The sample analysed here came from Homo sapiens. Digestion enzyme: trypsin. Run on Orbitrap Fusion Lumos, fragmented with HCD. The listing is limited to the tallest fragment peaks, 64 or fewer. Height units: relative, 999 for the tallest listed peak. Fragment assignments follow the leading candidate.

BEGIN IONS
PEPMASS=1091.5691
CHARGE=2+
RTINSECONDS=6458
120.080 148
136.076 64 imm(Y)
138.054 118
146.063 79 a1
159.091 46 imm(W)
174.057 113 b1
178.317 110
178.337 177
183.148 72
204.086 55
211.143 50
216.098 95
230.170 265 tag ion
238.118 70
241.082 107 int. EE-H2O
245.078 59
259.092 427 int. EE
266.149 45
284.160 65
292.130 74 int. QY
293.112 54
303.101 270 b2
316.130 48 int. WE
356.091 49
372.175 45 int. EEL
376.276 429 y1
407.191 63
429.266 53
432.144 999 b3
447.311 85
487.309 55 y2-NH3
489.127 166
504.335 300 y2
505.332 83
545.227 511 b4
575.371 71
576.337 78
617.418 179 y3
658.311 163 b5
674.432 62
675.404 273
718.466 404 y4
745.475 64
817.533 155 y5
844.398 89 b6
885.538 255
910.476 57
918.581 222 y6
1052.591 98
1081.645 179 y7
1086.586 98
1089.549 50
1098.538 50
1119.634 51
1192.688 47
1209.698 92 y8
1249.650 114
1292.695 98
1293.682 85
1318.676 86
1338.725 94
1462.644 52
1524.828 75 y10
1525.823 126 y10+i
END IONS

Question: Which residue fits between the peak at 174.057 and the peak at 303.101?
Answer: The gap equals 129.044 and corresponds to glutamate (E), which has a residue mass of 129.043.

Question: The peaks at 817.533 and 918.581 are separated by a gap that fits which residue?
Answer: The gap comes to 101.048. The residue that fits is threonine (T), residue mass 101.048.

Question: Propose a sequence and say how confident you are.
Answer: [Acetyl]-MEELIWEQYTVTLQK[TMT6plex]
Conf.: 99%

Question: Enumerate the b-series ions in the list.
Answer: b1, b2, b3, b4, b5 and b6.

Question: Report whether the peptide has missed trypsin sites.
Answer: No, none.

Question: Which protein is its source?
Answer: Tight junction protein 2 (TJP2, Q9UDY2), residues 24 to 38.

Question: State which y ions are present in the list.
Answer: y1, y2, y3, y4, y5, y6, y7, y8 and y10.